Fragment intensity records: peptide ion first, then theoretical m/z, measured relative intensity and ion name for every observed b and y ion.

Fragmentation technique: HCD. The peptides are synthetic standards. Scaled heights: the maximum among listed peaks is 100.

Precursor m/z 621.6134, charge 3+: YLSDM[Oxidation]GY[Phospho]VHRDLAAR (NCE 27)
  m/z 793.843: 100 (y13^2+)
  m/z 277.155: 20 (b2)
  m/z 619.296: 15 (y10^2+)
  m/z 692.813: 14 (y11^2+)
  m/z 750.327: 14 (y12^2+)
  m/z 850.385: 8 (y14^2+)
  m/z 430.277: 4 (y4)
  m/z 469.270: 4 (y8^2+)
  m/z 175.119: 3 (y1)
  m/z 590.785: 3 (y9^2+)
  m/z 364.187: 2 (b3)
  m/z 419.736: 2 (y7^2+)
  m/z 479.214: 2 (b4)
  m/z 545.304: 2 (y5)
  m/z 246.156: 1 (y2)

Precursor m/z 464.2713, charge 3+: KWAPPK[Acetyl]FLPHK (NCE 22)
  m/z 503.298: 100 (y8^2+)
  m/z 641.377: 55 (y5)
  m/z 631.856: 40 (y10^2+)
  m/z 381.224: 39 (y3)
  m/z 538.816: 35 (y9^2+)
  m/z 375.719: 24 (b6^2+)
  m/z 494.309: 19 (y4)
  m/z 622.851: 15 (b10^2+)
  m/z 750.430: 14 (b6)
  m/z 386.219: 13 (b3)
  m/z 449.253: 11 (b7^2+)
  m/z 454.771: 10 (y7^2+)
  m/z 897.498: 10 (b7)
  m/z 1005.588: 9 (y8)
  m/z 147.113: 8 (y1)
  m/z 483.271: 8 (b4)
  m/z 811.482: 7 (y6)
  m/z 321.192: 6 (y5^2+)
  m/z 505.795: 6 (b8^2+)
  m/z 580.324: 6 (b5)
  m/z 908.535: 6 (y7)
  m/z 284.172: 4 (y2)
  m/z 315.182: 3 (b2)
  m/z 1010.582: 1 (b8)

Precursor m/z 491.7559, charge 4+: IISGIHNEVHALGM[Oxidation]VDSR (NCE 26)
  m/z 579.949: 100 (y16^3+)
  m/z 617.644: 39 (y17^3+)
  m/z 262.151: 23 (y2)
  m/z 494.237: 11 (y13^3+)
  m/z 680.303: 10 (y6)
  m/z 227.175: 9 (b2)
  m/z 740.852: 9 (y13^2+)
  m/z 550.779: 7 (y10^2+)
  m/z 793.387: 7 (y7)
  m/z 864.424: 7 (y8)
  m/z 672.322: 6 (y12^2+)
  m/z 550.939: 4 (y15^3+)
  m/z 476.246: 3 (y4)
  m/z 501.245: 3 (y9^2+)
  m/z 586.315: 3 (b11^2+)
  m/z 825.904: 3 (y15^2+)
  m/z 377.178: 2 (y3)
  m/z 531.932: 2 (y14^3+)
  m/z 744.885: 2 (b14^2+)
  m/z 869.420: 2 (y16^2+)
  m/z 432.716: 1 (y8^2+)
  m/z 615.301: 1 (y11^2+)
  m/z 671.367: 1 (b13^2+)

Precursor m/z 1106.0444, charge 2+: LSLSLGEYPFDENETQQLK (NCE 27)
  m/z 1348.638: 100 (y11)
  m/z 1511.701: 24 (y12)
  m/z 1697.765: 24 (y14)
  m/z 401.239: 10 (b4)
  m/z 863.451: 8 (b8)
  m/z 674.823: 7 (y11^2+)
  m/z 756.354: 7 (y12^2+)
  m/z 989.490: 7 (y8)
  m/z 201.123: 6 (b2)
  m/z 617.362: 6 (y5)
  m/z 700.388: 6 (b7)
  m/z 1104.517: 6 (y9)
  m/z 1640.744: 6 (y13)
  m/z 860.447: 5 (y7)
  m/z 388.255: 4 (y3)
  m/z 949.444: 4 (y16^2+)
  m/z 1810.849: 4 (y15)
  m/z 260.197: 3 (y2)
  m/z 314.207: 3 (b3)
  m/z 514.324: 3 (b5)
  m/z 516.314: 3 (y4)
  m/z 746.404: 3 (y6)
  m/z 905.928: 3 (y15^2+)
  m/z 1251.585: 3 (y10)
  m/z 147.113: 2 (y1)
  m/z 571.345: 2 (b6)
  m/z 1897.881: 2 (y16)
  m/z 849.386: 1 (y14^2+)

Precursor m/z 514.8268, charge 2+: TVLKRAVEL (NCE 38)
  m/z 828.530: 100 (y7)
  m/z 715.446: 50 (y6)
  m/z 201.123: 28 (b2)
  m/z 587.351: 12 (y5)
  m/z 132.102: 10 (y1)
  m/z 414.769: 8 (y7^2+)
  m/z 669.441: 8 (b6)
  m/z 358.227: 5 (y6^2+)
  m/z 464.303: 5 (y8^2+)
  m/z 897.552: 5 (b8)
  m/z 768.509: 4 (b7)
  m/z 927.599: 4 (y8)
  m/z 598.404: 3 (b5)
  m/z 314.207: 2 (b3)
  m/z 335.224: 2 (b6^2+)
  m/z 449.279: 2 (b8^2+)
  m/z 261.145: 1 (y2)

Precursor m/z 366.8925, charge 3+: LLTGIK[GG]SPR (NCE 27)
  m/z 601.342: 100 (y4)
  m/z 359.204: 95 (y3)
  m/z 436.751: 61 (y7^2+)
  m/z 771.447: 41 (y6)
  m/z 357.716: 37 (y5^2+)
  m/z 272.172: 34 (y2)
  m/z 227.175: 33 (b2)
  m/z 714.426: 25 (y5)
  m/z 386.227: 22 (y6^2+)
  m/z 301.174: 21 (y4^2+)
  m/z 175.119: 15 (y1)
  m/z 493.293: 10 (y8^2+)
  m/z 872.495: 10 (y7)
  m/z 385.245: 8 (b4)
  m/z 328.223: 4 (b3)
  m/z 136.589: 2 (y2^2+)

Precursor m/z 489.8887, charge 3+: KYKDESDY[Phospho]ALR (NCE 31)
  m/z 670.282: 100 (y10^2+)
  m/z 602.270: 88 (y4)
  m/z 1048.398: 73 (y8)
  m/z 588.750: 62 (y9^2+)
  m/z 717.297: 58 (y5)
  m/z 175.119: 55 (y1)
  m/z 804.329: 48 (y6)
  m/z 359.240: 38 (y3)
  m/z 292.166: 26 (b2)
  m/z 288.203: 25 (y2)
  m/z 402.668: 19 (y6^2+)
  m/z 433.698: 18 (b7^2+)
  m/z 933.371: 16 (y7)
  m/z 359.152: 12 (y5^2+)
  m/z 866.389: 12 (b7)
  m/z 535.287: 11 (b4)
  m/z 751.362: 4 (b6)

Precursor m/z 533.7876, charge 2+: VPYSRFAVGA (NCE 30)
  m/z 484.253: 100 (y9^2+)
  m/z 870.447: 44 (y8)
  m/z 967.500: 26 (y9)
  m/z 411.219: 25 (b7^2+)
  m/z 707.383: 20 (y7)
  m/z 821.430: 20 (b7)
  m/z 147.076: 18 (y2)
  m/z 197.128: 12 (b2)
  m/z 920.499: 8 (b8)
  m/z 246.145: 4 (y3)
  m/z 460.753: 4 (b8^2+)
  m/z 620.352: 2 (y6)
  m/z 360.192: 1 (b3)
  m/z 489.264: 1 (b9^2+)

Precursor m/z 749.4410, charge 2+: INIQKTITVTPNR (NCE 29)
  m/z 901.510: 100 (y8)
  m/z 228.134: 71 (b2)
  m/z 1029.605: 52 (y9)
  m/z 687.378: 49 (y6)
  m/z 800.462: 40 (y7)
  m/z 1157.664: 39 (y10)
  m/z 635.878: 30 (y11^2+)
  m/z 341.218: 28 (b3)
  m/z 487.262: 28 (y4)
  m/z 692.899: 28 (y12^2+)
  m/z 386.215: 22 (y3)
  m/z 698.420: 18 (b6)
  m/z 469.277: 16 (b4)
  m/z 515.306: 13 (y9^2+)
  m/z 586.331: 13 (y5)
  m/z 579.336: 11 (y10^2+)
  m/z 1270.748: 11 (y11)
  m/z 175.119: 10 (y1)
  m/z 811.504: 9 (b7)
  m/z 597.372: 6 (b5)
  m/z 1011.620: 6 (b9)
  m/z 1112.667: 5 (b10)
  m/z 506.314: 4 (b9^2+)
  m/z 662.385: 4 (b12^2+)
  m/z 912.551: 3 (b8)

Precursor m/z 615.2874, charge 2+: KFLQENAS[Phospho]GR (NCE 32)
  m/z 232.140: 100 (y2)
  m/z 276.171: 100 (b2)
  m/z 389.255: 89 (b3)
  m/z 954.404: 44 (y8)
  m/z 175.119: 33 (y1)
  m/z 646.356: 22 (b5)
  m/z 1101.472: 22 (y9)
  m/z 713.261: 17 (y6)

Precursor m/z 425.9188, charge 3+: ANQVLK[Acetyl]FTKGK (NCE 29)
  m/z 432.271: 100 (y7^2+)
  m/z 580.345: 76 (y5)
  m/z 750.451: 53 (y6)
  m/z 375.729: 42 (y6^2+)
  m/z 481.805: 37 (y8^2+)
  m/z 863.535: 35 (y7)
  m/z 186.087: 34 (b2)
  m/z 433.277: 32 (y4)
  m/z 204.134: 24 (y2)
  m/z 332.229: 18 (y3)
  m/z 314.146: 12 (b3)
  m/z 602.856: 10 (y10^2+)
  m/z 290.676: 8 (y5^2+)
  m/z 545.835: 8 (y9^2+)
  m/z 962.603: 8 (y8)
  m/z 147.113: 7 (y1)
  m/z 413.214: 2 (b4)
  m/z 217.142: 1 (y4^2+)

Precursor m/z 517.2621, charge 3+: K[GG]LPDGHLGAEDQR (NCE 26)
  m/z 597.779: 100 (y11^2+)
  m/z 675.306: 18 (y6)
  m/z 356.229: 15 (b2)
  m/z 303.178: 11 (y2)
  m/z 491.739: 10 (y9^2+)
  m/z 381.698: 8 (b6^2+)
  m/z 788.390: 7 (y7)
  m/z 438.240: 5 (b7^2+)
  m/z 624.304: 4 (b11^2+)
  m/z 654.321: 4 (y12^2+)
  m/z 618.284: 3 (y5)
  m/z 762.389: 3 (b6)
  m/z 394.698: 2 (y7^2+)
  m/z 547.247: 2 (y4)
  m/z 549.252: 2 (y10^2+)
  m/z 568.309: 2 (b4)
  m/z 418.204: 1 (y3)
  m/z 502.270: 1 (b9^2+)
  m/z 625.330: 1 (b5)

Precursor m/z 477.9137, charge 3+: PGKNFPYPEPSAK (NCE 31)
  m/z 628.330: 100 (y6)
  m/z 402.235: 78 (y4)
  m/z 314.669: 20 (y6^2+)
  m/z 544.288: 14 (b5)
  m/z 402.706: 13 (b7^2+)
  m/z 321.174: 11 (b6^2+)
  m/z 791.393: 8 (y7)
  m/z 147.113: 6 (y1)
  m/z 531.277: 6 (y5)
  m/z 888.446: 6 (y8)
  m/z 283.176: 5 (b3)
  m/z 397.219: 5 (b4)
  m/z 804.404: 5 (b7)
  m/z 218.150: 4 (y2)
  m/z 641.341: 4 (b6)
  m/z 272.648: 3 (b5^2+)
  m/z 305.182: 3 (y3)
  m/z 667.841: 3 (y12^2+)
  m/z 444.727: 2 (y8^2+)
  m/z 515.753: 2 (b9^2+)
  m/z 155.081: 1 (b2)
  m/z 201.621: 1 (y4^2+)
  m/z 607.796: 1 (b11^2+)

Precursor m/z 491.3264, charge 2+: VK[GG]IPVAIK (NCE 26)
  m/z 640.439: 100 (y6)
  m/z 527.355: 80 (y5)
  m/z 441.792: 33 (y7^2+)
  m/z 147.113: 29 (y1)
  m/z 455.298: 28 (b3)
  m/z 342.214: 27 (b2)
  m/z 722.456: 26 (b6)
  m/z 835.540: 14 (b7)
  m/z 882.577: 14 (y7)
  m/z 260.197: 12 (y2)
  m/z 331.234: 12 (y3)
  m/z 651.419: 8 (b5)
  m/z 430.302: 3 (y4)
  m/z 361.732: 2 (b6^2+)
  m/z 552.350: 1 (b4)